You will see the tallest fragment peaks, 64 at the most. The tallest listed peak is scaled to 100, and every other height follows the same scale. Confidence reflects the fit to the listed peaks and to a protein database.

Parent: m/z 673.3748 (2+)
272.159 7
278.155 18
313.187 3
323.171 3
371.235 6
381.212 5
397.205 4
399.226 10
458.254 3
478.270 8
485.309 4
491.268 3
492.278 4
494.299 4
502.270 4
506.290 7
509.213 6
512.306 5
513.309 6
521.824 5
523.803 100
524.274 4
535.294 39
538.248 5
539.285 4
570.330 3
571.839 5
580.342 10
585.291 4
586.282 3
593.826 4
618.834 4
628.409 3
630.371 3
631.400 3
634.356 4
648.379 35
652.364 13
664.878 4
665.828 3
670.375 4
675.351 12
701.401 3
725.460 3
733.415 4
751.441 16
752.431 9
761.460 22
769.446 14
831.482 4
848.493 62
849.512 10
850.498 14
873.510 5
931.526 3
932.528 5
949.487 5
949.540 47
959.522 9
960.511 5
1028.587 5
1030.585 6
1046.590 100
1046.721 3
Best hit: GEIPTSILGTVMK
Estimated probability: 65%
Also possible: GEIPTSLLGTVMK (30%)
Neutral mass: 1344.735 Da
Assigned peaks (first sequence): 272.159 [a3], 278.155 [y2], 397.205 [b4], 399.226 [int(IPTS)], 478.270 [y4], 512.306 [int(PTSIL)], 523.803 [y10²⁺], 535.294 [y5], 571.839 [y11-NH3²⁺], 580.342 [y11²⁺], 585.291 [b6], 630.371 [y6-H2O], 648.379 [y6], 761.460 [y7], 848.493 [y8], 931.526 [y9-H2O], 932.528 [y9-NH3], 949.540 [y9], 1028.587 [y10-H2O], 1046.590 [y10]

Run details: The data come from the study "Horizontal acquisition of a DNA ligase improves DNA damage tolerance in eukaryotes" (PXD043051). The sample is from Adineta vaga. Recorded for this sample: material: whole animal soluble protein extract. The sample was digested using trypsin. What were the spectra measured on? timsTOF Pro.